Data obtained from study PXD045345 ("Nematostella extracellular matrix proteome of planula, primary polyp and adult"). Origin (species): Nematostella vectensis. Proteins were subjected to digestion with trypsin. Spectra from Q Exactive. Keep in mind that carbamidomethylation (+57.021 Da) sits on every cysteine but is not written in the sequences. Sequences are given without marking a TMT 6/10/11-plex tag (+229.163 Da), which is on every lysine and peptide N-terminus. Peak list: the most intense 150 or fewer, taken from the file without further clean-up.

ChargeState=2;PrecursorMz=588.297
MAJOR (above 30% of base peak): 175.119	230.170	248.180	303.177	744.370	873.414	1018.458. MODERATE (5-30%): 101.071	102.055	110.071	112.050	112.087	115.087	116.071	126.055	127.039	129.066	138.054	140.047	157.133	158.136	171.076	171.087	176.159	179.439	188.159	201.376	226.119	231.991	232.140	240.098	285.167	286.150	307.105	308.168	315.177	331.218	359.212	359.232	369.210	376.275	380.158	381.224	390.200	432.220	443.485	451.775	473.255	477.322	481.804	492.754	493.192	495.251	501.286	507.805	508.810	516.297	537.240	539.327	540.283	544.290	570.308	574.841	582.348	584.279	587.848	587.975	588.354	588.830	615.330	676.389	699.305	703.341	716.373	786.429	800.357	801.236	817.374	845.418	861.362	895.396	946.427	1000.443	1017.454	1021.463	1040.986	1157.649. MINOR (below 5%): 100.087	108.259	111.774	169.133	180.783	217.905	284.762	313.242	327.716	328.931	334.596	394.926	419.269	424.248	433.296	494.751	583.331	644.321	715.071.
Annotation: 101.071 = imm. Q, 102.055 = imm. E, 112.087 = imm. R-NH3, 175.119 = y1, 230.170 = tag ion, 285.167 = y2-H2O, 286.150 = y2-NH3, 303.177 = y2, 331.218 = a1, 359.212 = b1, 432.220 = y3, 473.255 = b2, 516.297 = a3, 544.290 = b3, 615.330 = b4, 703.341 = y6, 716.373 = a5, 744.370 = b5, 800.357 = y7-NH3, 817.374 = y7, 845.418 = a6, 873.414 = b6
Match: ENAAEEQR (high, 99%)
Formula: C44[13C]4H79N14[15N]O19
Calculated monoisotopic mass: 1174.5781 Da
Backbone bonds with an ion: 7 of 7
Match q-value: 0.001
Protein's organism: Nematostella vectensis
Observed mass: 1174.579 Da
Order not fixed by the main ion series: none